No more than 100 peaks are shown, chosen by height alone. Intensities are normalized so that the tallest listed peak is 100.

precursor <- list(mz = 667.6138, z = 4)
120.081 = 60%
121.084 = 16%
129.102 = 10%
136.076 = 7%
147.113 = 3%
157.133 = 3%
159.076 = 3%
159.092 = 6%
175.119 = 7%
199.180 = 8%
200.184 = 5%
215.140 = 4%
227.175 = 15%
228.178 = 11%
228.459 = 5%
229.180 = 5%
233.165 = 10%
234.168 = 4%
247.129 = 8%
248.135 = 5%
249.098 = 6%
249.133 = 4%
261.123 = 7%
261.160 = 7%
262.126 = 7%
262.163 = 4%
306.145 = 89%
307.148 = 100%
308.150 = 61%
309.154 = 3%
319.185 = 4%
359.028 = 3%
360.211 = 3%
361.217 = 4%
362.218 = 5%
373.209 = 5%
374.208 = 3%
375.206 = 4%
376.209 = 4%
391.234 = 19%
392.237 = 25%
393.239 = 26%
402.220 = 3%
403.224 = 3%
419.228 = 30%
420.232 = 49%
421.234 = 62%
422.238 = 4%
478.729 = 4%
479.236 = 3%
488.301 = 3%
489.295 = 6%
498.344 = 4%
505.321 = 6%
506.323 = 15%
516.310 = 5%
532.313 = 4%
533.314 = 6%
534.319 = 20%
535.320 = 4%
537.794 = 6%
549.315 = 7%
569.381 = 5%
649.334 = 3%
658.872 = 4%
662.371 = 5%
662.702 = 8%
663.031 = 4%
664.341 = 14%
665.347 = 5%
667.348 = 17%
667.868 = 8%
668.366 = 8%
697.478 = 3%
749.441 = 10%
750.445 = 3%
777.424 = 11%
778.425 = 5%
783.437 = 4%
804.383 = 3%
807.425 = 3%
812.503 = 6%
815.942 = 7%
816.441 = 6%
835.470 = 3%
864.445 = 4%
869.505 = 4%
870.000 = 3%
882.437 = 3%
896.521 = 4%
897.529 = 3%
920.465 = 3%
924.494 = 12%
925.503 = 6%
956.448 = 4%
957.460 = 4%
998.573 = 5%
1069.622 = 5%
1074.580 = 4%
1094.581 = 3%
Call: RAVAHTLPKDVAENAGLFIDFVQR
Estimated probability: 90%
Calculated mass: 2666.4293 Da | Precursor error: -1.2 ppm | Bonds covered: 7 of 23 | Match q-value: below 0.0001 | Protein: Pogo transposable element with ZNF domain (POGZ, Q7Z3K3) | Location: 1087-1110 | Precursor neutral mass: 2666.426 Da | Order not fixed by the main ion series: R1-L7, P8-G16, F21-Q23
Ion assignments: immonium F 120.081; immonium F isotope 121.084; y1 175.119; y4 549.315; y5 664.341; y5 isotope 665.347; b7 749.441; b7 isotope 750.445; y6 777.424; y6 isotope 778.425; b16-NH3 2+ 807.425; b16 2+ 815.942; b16 2+ isotope 816.441; y7 924.494; y7 isotope 925.503
Probable second peptide in the scan: QHAEIEILAWDKAPILR/3 at m/z 668.37, with y5 569.381; y7 812.503; y8 998.573; y9 1069.622

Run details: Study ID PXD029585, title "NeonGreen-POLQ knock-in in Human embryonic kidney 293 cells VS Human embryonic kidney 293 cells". Biological source: Homo sapiens. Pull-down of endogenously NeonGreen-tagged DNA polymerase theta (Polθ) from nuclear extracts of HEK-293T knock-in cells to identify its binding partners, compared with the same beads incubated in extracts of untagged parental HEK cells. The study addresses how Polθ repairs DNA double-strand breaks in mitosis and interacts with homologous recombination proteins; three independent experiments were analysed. Sample details: strain: HEK-293T; material: nuclear extract; extract: mNeonGreen-Trap immunoprecipitation. Enzymatic digestion was performed using trypsin. The instrument in this experiment was Orbitrap Exploris 480; ions were fragmented by HCD.